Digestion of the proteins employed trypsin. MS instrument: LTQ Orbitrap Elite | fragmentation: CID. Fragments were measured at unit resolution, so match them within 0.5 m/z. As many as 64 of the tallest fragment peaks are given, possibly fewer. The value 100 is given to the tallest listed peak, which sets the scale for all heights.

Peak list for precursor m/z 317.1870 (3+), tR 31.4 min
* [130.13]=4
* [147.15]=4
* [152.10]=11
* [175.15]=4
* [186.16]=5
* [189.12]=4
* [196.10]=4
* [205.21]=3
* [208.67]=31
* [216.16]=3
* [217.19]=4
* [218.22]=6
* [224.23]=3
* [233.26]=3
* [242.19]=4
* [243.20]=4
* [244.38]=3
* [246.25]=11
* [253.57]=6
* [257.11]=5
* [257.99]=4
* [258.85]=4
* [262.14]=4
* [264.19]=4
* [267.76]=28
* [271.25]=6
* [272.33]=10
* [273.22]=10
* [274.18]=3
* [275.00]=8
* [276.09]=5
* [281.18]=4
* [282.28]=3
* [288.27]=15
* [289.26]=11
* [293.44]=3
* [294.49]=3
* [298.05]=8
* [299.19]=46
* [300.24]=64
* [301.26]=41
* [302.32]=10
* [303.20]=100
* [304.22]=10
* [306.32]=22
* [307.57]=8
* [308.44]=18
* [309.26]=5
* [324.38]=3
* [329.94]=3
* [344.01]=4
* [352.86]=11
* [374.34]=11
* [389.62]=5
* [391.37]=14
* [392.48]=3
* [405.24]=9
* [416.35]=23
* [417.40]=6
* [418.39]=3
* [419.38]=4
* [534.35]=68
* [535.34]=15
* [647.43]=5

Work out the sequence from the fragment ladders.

The precursor has m/z 317.1870 and charge 3+, which gives a neutral mass of 948.539 Da.

Beginning at water plus a proton (19.018), read the y ions from the C-terminus:
y1 175.15: +156.13 = R
y2 246.25: +71.10 = A
y3 303.20: +56.95 = G
y4 416.35: +113.15 = L/I
Gap from the last y ion to MH+: 533.20 = residues left unassigned

The b ladder begins at 1.007 (a proton) and is read from the N-terminus:
b(n) 405.24: +404.23 = residues left unassigned
b(n) 534.35: +129.11 = E
b(n) 647.43: +113.08 = L/I
MH+ less water exceeds the last b ion by 284.11, corresponding to a gap that may be F + H, or H + M(+15.99), or K/Q + R (this step gives no order)

Combined: <gap 404.23>ELGAR. These steps give only the mass of each gap. L stands for leucine or isoleucine, which have the same mass.

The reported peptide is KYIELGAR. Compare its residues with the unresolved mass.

KYI weighs 404.242, for the gap of 404.23.
Peptide mass: 948.539 Da (calculated).

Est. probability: 0.99
Explained peaks:
152.10	y3^2
175.15	y1
208.67	y4^2
246.25	y2
267.76	b4^2
303.20	y3
352.86	b6^2
405.24	b3
416.35	y4
417.40	y4+i
534.35	b4
535.34	b4+i
647.43	b5